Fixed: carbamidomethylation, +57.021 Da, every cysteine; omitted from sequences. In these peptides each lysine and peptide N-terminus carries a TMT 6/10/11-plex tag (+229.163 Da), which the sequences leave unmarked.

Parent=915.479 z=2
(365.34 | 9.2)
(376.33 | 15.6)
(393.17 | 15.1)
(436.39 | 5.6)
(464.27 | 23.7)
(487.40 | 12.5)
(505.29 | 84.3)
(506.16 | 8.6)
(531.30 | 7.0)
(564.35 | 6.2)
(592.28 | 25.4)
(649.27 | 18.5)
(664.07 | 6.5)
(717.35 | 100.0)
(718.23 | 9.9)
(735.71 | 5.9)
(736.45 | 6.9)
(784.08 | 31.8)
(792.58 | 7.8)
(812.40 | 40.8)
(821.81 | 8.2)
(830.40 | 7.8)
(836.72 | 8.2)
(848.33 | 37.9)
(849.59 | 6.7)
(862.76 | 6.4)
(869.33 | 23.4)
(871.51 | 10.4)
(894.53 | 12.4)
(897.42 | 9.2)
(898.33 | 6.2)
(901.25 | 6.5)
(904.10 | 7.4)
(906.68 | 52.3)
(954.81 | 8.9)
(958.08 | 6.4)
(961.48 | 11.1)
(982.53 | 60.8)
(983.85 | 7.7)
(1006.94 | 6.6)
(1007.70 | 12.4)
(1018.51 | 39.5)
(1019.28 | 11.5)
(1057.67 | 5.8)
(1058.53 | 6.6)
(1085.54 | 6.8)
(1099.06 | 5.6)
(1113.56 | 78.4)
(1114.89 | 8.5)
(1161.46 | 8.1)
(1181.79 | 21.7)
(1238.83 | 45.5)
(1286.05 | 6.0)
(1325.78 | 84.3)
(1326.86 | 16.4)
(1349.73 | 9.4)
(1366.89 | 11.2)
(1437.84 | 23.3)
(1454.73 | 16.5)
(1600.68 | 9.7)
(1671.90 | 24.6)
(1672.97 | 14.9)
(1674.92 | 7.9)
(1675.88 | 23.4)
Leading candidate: YAQGYGLMPDEK (firm)
Calculated monoisotopic mass: 1828.9435 Da
Share of listed intensity explained: 74%
Backbone bonds with an ion: 10 of 11
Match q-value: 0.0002
Source protein: Calnexin (PAPYR_413, A0ABQ8UVM9)
Protein positions: 408-419
Precursor neutral mass: 1828.943 Da
Residues whose order the peaks leave open: P9-D10
Assignments:
365.34,a1
376.33,y1
393.17,b1
436.39,a2
464.27,b2
487.40,y2-H2O
505.29,y2
506.16,y2 iso1
564.35,a3
592.28,b3
649.27,b4
717.35,y4
718.23,y4 iso1
812.40,b5
830.40,y5-H2O
848.33,y5
869.33,b6
906.68,precursor-H2O 2+
961.48,y6
982.53,b7
1018.51,y7
1085.54,a8
1113.56,b8
1181.79,y8
1238.83,y9
1325.78,b10
1326.86,b10 iso1
1349.73,y10-NH3
1366.89,y10
1437.84,y11
1454.73,b11

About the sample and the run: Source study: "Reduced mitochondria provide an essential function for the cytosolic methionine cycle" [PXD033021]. The sample analysed here came from Paratrimastix pyriformis. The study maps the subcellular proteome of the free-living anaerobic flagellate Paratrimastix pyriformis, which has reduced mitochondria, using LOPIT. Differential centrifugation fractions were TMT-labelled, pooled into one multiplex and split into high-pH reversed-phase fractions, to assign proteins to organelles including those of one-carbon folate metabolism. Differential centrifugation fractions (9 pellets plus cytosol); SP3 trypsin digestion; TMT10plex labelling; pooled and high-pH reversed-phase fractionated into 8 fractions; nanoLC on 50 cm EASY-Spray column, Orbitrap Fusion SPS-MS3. Recorded for this sample: material: cells; tmt channels: differential centrifugation subcellular fractions (LOPIT). Peptides were produced with trypsin as the protease. The instrument in this experiment was Orbitrap Fusion; ions were fragmented by CID. Fragments were measured at unit resolution, so match them within 0.5 m/z.